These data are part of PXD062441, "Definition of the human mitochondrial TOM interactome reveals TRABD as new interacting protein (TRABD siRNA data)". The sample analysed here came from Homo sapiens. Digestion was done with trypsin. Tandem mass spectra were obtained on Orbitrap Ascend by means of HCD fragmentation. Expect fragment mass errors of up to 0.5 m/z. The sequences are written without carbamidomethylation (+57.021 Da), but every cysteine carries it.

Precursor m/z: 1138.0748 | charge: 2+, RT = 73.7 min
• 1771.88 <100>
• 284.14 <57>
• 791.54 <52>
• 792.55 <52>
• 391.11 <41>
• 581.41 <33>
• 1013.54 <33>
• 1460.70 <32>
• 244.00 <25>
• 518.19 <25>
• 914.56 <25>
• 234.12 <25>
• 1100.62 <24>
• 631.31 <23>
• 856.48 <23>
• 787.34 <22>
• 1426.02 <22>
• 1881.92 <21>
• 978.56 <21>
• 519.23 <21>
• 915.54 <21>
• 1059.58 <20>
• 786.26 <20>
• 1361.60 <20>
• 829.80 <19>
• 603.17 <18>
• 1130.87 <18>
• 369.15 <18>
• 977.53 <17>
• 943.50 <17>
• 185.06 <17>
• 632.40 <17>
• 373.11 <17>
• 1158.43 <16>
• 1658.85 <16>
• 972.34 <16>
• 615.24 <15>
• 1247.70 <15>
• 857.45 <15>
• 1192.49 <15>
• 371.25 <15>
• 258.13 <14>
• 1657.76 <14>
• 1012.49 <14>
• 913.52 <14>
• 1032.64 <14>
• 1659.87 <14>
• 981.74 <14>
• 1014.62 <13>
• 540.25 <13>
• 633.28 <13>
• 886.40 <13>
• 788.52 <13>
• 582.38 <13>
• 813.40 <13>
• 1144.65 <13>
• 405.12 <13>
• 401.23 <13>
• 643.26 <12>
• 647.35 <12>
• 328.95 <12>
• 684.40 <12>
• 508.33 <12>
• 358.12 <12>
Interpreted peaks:
185.06,y1+ +R[+10.0083]
369.15,y3+ +AI
684.40,y6+ +ISD
813.40,y7+ +E
1013.54,y9+ +AE
1100.62,y10+ +S
1247.70,y11+ +F
1361.60,y12+ +N
1460.70,y13+ +V
1771.88,y16+ +PTI
244.00,b2+ +EN
391.11,b3+ +F
914.56,b8+
615.24,y11-H2O++
1657.76,y15-NH3+
373.11,b3-H2O+
787.34,y14++ or a7+
886.40,y16++ or a8+
1014.62,y9+ isotope
1658.85,y15-NH3+ isotope
Top hit: ENFIPTIVNFSAEEISDAIR[+10.0083], probability 99%
PTMs: a heavy SILAC label on R20
Formula: C95[13C]6H157N21[15N]4O34
Bonds covered: 12 of 19
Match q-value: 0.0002
Protein match: Cytoplasmic dynein 1 heavy chain 1 (DYNC1H1, Q14204)
Position in protein: 3345-3364
Observed mass: 2274.135 Da